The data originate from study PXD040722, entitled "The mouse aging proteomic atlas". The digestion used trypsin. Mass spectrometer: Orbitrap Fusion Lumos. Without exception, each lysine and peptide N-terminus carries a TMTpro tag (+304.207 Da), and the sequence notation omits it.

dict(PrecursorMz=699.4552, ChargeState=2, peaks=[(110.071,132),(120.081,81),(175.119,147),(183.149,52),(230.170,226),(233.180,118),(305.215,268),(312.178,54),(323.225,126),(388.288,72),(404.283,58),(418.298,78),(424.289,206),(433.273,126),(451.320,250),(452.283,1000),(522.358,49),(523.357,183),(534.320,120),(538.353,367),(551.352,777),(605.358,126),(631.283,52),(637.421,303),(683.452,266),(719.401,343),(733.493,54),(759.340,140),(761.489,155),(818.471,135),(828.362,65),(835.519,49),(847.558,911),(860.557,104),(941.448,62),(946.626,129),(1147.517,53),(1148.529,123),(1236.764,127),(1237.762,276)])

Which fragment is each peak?
451.320,y1 +K
538.353,y2 +S
637.421,y3 +V
847.558,y5 +PI
946.626,y6 +V
452.283,b1 +F
551.352,b2 +V
761.489,b4 +PI
860.557,b5 +V
523.357,a2
733.493,a4
120.081,immonium F
305.215,cleaved tag

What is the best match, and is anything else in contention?
FVPIVSK
Match confidence: 99%

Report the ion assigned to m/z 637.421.
The peak at m/z 637.421 is y3: the last 3 residues (VSK), charge 1+.